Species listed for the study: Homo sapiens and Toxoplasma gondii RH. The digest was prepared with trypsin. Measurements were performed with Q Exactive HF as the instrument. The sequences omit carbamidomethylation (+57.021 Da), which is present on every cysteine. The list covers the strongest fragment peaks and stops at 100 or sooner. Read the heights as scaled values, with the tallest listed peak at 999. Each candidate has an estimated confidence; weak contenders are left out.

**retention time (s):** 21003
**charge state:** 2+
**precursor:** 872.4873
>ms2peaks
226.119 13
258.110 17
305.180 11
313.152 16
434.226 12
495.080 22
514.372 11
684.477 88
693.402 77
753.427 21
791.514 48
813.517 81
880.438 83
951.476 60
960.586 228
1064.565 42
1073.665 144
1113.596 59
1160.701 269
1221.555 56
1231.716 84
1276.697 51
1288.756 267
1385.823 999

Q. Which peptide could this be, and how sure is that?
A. AADTPGASLFEGLLLLR [high, 99%]

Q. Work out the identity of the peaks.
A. 514.372 y(4) | 684.477 y(6) | 813.517 y(7) | 960.586 y(8) | 1073.665 y(9) | 1160.701 y(10) | 1288.756 y(12) | 1385.823 y(13) | 693.402 y(13)++ | 258.110 b(3) | 226.119 int PGA | 313.152 int PGAS

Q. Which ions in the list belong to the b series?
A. b3.

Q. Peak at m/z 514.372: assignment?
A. The peak at m/z 514.372 comes from y(4), that is, the last 4 residues (LLLR), charge 1+.

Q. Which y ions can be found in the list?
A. y4, y6, y7, y8, y9, y10, y12 and y13.

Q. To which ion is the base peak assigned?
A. It is y(13) at m/z 1385.823: the last 13 residues (PGASLFEGLLLLR), charge 1+.